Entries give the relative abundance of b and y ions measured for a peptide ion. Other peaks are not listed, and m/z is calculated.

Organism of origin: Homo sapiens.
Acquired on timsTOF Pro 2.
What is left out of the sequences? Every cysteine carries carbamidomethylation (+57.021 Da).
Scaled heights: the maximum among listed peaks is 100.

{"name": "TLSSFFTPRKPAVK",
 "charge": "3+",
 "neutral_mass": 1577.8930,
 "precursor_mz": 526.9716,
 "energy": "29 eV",
 "m_z": [215.14, 302.17, 448.79, 519.27, 522.32, 595.86, 639.37, 682.89, 739.43, 784.39, 795.52, 896.57, 1043.64],
 "intensity": [47, 33, 32, 32, 52, 24, 24, 100, 22, 20, 24, 35, 9],
 "label": ["b2", "b3", "y8^2+", "b9^2+", "y9^2+", "y10^2+", "y11^2+", "y12^2+", "y13^2+", "b7", "y7", "y8", "y9"]}

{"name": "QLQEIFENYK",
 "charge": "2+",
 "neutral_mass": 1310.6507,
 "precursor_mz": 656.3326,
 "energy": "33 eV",
 "m_z": [242.15, 310.18, 370.21, 424.22, 499.25, 553.26, 612.34, 700.33, 759.40, 813.41, 888.45, 942.46, 1002.49, 1070.52, 1165.55, 1183.60],
 "intensity": [26, 72, 31, 38, 30, 30, 28, 61, 33, 100, 11, 34, 16, 38, 9, 19],
 "label": ["b2", "y2", "b3", "y3", "b4", "y4", "b5", "y5", "b6", "y6", "b7", "y7", "b8", "y8", "b9", "y9"]}

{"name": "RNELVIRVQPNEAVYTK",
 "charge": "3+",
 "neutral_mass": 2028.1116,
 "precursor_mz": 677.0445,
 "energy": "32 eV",
 "m_z": [248.16, 400.19, 411.22, 441.27, 510.29, 513.28, 554.83, 581.33, 612.35, 660.38, 709.39, 724.90, 725.43, 760.42, 809.95, 815.47, 881.53, 891.49, 921.47, 942.01, 1049.53, 1108.66],
 "intensity": [51, 28, 48, 49, 20, 26, 57, 10, 23, 55, 15, 100, 37, 45, 98, 36, 18, 91, 37, 40, 15, 18],
 "label": ["y2", "b3", "y3", "b7^2+", "y4", "b4", "b9^2+", "y5", "b5", "b11^2+", "y12^2+", "b12^2+", "b6", "b13^2+", "b14^2+", "y14^2+", "b7", "b15^2+", "y8", "b16^2+", "y9", "b9"]}